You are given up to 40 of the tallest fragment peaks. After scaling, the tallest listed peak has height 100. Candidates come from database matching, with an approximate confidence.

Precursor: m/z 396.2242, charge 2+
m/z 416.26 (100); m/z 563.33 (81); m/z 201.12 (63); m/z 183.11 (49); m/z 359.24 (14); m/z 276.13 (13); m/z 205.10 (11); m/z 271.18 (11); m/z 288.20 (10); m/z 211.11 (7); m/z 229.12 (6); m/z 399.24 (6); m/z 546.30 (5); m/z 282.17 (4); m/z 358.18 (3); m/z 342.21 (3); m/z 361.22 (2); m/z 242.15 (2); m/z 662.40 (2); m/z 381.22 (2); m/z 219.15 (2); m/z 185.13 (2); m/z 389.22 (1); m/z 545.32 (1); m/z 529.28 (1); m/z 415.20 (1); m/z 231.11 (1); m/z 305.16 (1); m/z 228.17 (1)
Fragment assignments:
- 288.20: y2+ +LR
- 359.24: y3+ +A
- 416.26: y4+ +G
- 563.33: y5+ +F
- 282.17: y5++
- 662.40: y6+ +V
- 229.12: b2+ +EV
- 271.18: y2-NH3+
- 342.21: y3-NH3+
- 399.24: y4-NH3+
- 546.30: y5-NH3+
- 211.11: b2-H2O+
- 358.18: b3-H2O+
- 415.20: b4-H2O+
- 201.12: a2+
- 185.13: int(AL)
- 205.10: int(FG)
- 242.15: int(GAL)
- 276.13: int(FGA)
- 389.22: int(FGAL)
First choice: EVFGALR [secure]
Modified residues: none | Elemental formula: C36H58N10O10 | Calculated monoisotopic mass: 790.4337 Da | Matched intensity: 85% | Backbone bonds with an ion: 5 of 6

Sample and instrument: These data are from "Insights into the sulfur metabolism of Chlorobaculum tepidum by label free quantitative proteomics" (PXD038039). The sample analysed here came from Chlorobaculum tepidum TLS. Sample conditions: material: extracellular sulfur globules; time: 40 hours post incubation. The proteins were cleaved with trypsin. The method of fragmentation was HCD.